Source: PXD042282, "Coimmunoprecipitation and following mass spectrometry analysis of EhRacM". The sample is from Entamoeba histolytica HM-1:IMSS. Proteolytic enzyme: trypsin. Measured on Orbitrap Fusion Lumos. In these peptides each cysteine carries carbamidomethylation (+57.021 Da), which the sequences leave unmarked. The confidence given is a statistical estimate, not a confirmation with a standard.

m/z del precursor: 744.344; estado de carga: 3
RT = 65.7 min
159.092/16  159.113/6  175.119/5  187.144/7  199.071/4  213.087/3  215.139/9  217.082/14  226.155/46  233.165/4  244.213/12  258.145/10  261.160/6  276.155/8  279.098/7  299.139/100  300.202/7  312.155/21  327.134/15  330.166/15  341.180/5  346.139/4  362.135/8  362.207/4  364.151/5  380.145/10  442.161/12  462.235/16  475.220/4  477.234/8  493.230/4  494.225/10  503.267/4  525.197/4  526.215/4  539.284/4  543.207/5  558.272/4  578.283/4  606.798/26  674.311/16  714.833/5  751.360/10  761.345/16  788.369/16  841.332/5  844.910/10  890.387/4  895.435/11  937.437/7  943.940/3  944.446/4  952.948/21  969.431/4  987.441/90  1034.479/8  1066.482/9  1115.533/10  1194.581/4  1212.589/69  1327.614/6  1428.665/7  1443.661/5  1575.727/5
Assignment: YYDTLFTDPKPESPDWEK
Match confidence: almost certain
Next best: none in contention
Calculated monoisotopic mass: 2230.0106 Da | Share of listed intensity explained: 90% | Backbone bonds with an ion: 15 of 17 | Protein match: glutamine--tRNA ligase (EHI_062700, C4M1P6) | Protein positions: 673-690 | Species: Entamoeba histolytica
Peak assignments: 159.092 = immonium W | 187.144 = internal TL-CO | 199.071 = internal DT-H2O | 213.087 = internal DP | 215.139 = internal TL | 217.082 = internal DT | 226.155 = internal PK | 233.165 = internal LF-CO | 258.145 = y2-H2O | 261.160 = internal LF | 276.155 = y2 | 279.098 = internal YD | 299.139 = a2 | 312.155 = internal DTL-H2O | 327.134 = b2 | 330.166 = internal DTL | 341.180 = internal DPK | 346.139 = internal FTD-H2O | 362.135 = internal YDT-H2O | 362.207 = internal TLF | 364.151 = internal FTD | 380.145 = internal YDT | 442.161 = b3 | 462.235 = y3 | 477.234 = internal DTLF | 493.230 = internal YDTL | 494.225 = y8^2+ | 525.197 = b4-H2O | 526.215 = internal PESPD | 539.284 = internal PKPES | 543.207 = b4 | 558.272 = y9^2+ | 606.798 = y10^2+ | 674.311 = y5 | 714.833 = y12^2+ | 761.345 = y6 | 788.369 = y13^2+ | 844.910 = y14^2+ | 890.387 = y7 | 895.435 = y15^2+ | 943.940 = y16-H2O^2+ | 944.446 = y16-H2O^2+ isotope | 952.948 = y16^2+ | 969.431 = y8-H2O | 987.441 = y8 | 1034.479 = y17^2+ | 1115.533 = y9 | 1194.581 = y10-H2O | 1212.589 = y10 | 1327.614 = y11 | 1428.665 = y12 | 1575.727 = y13